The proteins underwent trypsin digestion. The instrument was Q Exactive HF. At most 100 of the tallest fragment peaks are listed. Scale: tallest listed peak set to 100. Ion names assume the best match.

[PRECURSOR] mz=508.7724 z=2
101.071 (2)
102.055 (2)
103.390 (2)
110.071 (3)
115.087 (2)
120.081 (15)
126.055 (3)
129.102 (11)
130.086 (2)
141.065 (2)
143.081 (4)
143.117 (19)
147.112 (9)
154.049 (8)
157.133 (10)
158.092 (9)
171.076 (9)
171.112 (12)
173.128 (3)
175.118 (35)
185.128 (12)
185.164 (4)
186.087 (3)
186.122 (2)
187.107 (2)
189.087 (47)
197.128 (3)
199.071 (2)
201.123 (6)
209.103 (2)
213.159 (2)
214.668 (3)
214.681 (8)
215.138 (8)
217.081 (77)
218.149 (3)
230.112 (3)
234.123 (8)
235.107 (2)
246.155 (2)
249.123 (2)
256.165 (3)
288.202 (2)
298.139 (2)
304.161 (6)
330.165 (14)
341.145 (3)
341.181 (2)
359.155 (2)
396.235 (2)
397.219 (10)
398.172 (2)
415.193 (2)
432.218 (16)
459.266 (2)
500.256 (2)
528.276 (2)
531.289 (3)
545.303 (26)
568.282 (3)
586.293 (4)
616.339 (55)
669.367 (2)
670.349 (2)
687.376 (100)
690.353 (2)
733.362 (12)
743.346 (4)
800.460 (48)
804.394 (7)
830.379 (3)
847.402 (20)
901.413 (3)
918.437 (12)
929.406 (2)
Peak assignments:
101.071	immonium Q
102.055	immonium E
115.087	internal AA-CO
143.081	internal AA
157.133	internal IA-CO
158.092	y1-NH3+
175.118	y1+
185.128	internal IA
189.087	a2+
199.071	b2-H2O+
217.081	b2+
256.165	internal IAA
304.161	y2+
330.165	b3+
415.193	y3-NH3+
432.218	y3+
500.256	prec-NH3++
528.276	y4-NH3+
545.303	y4+
616.339	y5+
669.367	y6-H2O+
670.349	y6-NH3+
687.376	y6+
800.460	y7+
Leading candidate: SEIAALQER
Probability correct: 99%
Modifications: none; Formula: C42H73N13O16; Explained intensity: 65%; Protein match: Golgin subfamily A member 6-like protein 22 (AWC38_SpisGene11543, A0A2B4S5M1); Precursor neutral mass: 1015.530 Da; Order not shown by the fragments: S1-E2